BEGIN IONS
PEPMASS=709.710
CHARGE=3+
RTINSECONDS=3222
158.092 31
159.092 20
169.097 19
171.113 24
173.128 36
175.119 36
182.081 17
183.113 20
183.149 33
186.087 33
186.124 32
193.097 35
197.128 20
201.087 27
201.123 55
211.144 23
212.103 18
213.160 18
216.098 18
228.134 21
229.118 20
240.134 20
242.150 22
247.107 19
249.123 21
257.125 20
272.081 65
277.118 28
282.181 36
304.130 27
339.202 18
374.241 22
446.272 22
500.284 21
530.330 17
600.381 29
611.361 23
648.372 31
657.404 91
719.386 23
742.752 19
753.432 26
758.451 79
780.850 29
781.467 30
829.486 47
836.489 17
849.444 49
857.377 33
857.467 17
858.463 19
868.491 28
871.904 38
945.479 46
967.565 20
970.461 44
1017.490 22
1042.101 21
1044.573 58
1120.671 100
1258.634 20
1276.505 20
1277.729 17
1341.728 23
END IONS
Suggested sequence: KEDPWNSIISGAATGGILAAR 90%
Elemental formula: C93H151N27O30; Intensity explained: 27%; Backbone bonds with an ion: 8 of 20; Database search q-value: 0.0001; Measured neutral mass: 2126.108 Da
Peak labels: 175.119 y1, 600.381 y6, 657.404 y7, 758.451 y8, 829.486 y9, 1044.573 y12, 857.377 b7, 970.461 b8, 158.092 y1-17, 240.134 b2-18, 216.098 int SGA, 228.134 int GGI, 159.092 imm W

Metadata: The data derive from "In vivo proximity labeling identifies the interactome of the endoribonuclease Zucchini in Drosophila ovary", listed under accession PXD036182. Species sampled: Drosophila melanogaster. Recorded for this sample: material: ovary; genotype: transgenic Zucchini-TurboID; treatment: bait: Zucchini-TurboID; extract: streptavidin-enriched biotinylated peptides. The peptides come from proteins digested with trypsin. MS2 spectra: HCD, acquired on Orbitrap Eclipse.